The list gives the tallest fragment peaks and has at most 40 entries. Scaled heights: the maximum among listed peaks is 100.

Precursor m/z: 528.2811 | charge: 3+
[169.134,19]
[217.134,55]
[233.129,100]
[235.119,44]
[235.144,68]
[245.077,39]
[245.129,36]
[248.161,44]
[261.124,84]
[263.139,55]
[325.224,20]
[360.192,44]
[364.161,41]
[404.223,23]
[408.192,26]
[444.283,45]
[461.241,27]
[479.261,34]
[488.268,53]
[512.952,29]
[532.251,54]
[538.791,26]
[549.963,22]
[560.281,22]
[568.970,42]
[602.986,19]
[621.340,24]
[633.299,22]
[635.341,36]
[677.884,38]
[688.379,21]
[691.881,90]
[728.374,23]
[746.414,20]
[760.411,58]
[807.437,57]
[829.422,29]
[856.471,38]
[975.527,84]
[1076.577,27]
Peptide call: FPYVTPAPHEPVKT
Estimated confidence: 99%
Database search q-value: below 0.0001 | From protein: E3 ubiquitin-protein ligase MGRN1 (Mgrn1, Q9D074) | Position in protein: 70-83 | Protein's organism: Mus musculus | Measured neutral mass: 1581.821 Da | Stretches of unproven order: F1-P2, P6-A7, P8-E10, P11-V12, K13-T14
Peak identities: 217.134 (a2); 245.129 (b2); 248.161 (y2); 325.224 (PVK internal); 360.192 (PYV internal); 364.161 (PHE internal); 404.223 (y7++); 408.192 (b3); 444.283 (y4); 461.241 (PYVT internal); 479.261 (y9-H2O++); 488.268 (y9++); 532.251 (PAPHE internal); 538.791 (y10++); 560.281 (PHEPV internal); 688.379 (PHEPVK internal); 807.437 (y7); 975.527 (y9); 1076.577 (y10)

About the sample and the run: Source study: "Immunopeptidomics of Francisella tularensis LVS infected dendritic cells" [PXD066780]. Protease digestion: not performed. The data come from Q Exactive.